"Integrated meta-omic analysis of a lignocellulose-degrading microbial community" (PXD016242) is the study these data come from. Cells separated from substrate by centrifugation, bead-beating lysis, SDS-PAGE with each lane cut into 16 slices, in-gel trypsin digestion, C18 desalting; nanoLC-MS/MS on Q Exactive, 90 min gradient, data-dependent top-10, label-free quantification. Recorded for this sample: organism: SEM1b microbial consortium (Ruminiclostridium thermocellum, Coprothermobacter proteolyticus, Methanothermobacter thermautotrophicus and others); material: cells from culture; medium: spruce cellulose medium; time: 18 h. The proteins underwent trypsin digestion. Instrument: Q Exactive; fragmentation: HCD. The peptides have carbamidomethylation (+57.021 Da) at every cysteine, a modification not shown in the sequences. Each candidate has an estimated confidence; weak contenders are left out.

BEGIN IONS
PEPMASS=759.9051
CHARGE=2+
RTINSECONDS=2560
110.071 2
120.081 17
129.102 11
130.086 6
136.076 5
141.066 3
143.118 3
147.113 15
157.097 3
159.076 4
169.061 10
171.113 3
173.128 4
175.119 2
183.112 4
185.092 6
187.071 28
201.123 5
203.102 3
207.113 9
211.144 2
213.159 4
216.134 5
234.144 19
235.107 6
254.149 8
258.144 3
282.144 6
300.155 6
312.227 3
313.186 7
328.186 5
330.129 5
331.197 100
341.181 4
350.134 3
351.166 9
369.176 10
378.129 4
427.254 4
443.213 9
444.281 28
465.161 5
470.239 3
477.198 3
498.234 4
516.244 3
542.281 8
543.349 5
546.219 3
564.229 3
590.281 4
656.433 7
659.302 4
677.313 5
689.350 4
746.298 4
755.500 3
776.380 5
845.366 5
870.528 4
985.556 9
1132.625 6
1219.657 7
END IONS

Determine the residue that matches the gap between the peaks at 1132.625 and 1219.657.
The gap equals 87.032 and corresponds to serine (S), which has a residue mass of 87.032.

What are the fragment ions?
147.113	y1 +K
234.144	y2 +S
331.197	y3 +P
444.281	y4 +I
543.349	y5 +V
656.433	y6 +L
755.500	y7 +V
870.528	y8 +D
985.556	y9 +D
1132.625	y10 +F
1219.657	y11 +S
187.071	b2 +EG
300.155	b3 +L
129.102	y1-H2O
130.086	y1-NH3
216.134	y2-H2O
313.186	y3-H2O
427.254	y4-NH3
169.061	b2-H2O
282.144	b3-H2O
369.176	b4-H2O
516.244	b5-H2O
746.298	b7-H2O
845.366	b8-H2O
159.076	a2
143.118	int GL-CO
157.097	int PS-CO
171.113	int GL
173.128	int LS-CO
183.112	int LS-H2O
185.092	int PS
201.123	int LS
207.113	int SF-CO
211.144	int IP
213.159	int VL
235.107	int SF
258.144	int GLS
312.227	int VLV
328.186	int DVL
330.129	int DDV
350.134	int SFD
378.129	int FDD
443.213	int DDVL
465.161	int SFDD
477.198	int FDDV
120.081	immonium F

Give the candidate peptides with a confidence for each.
EGLSFDDVLVIPSK 99%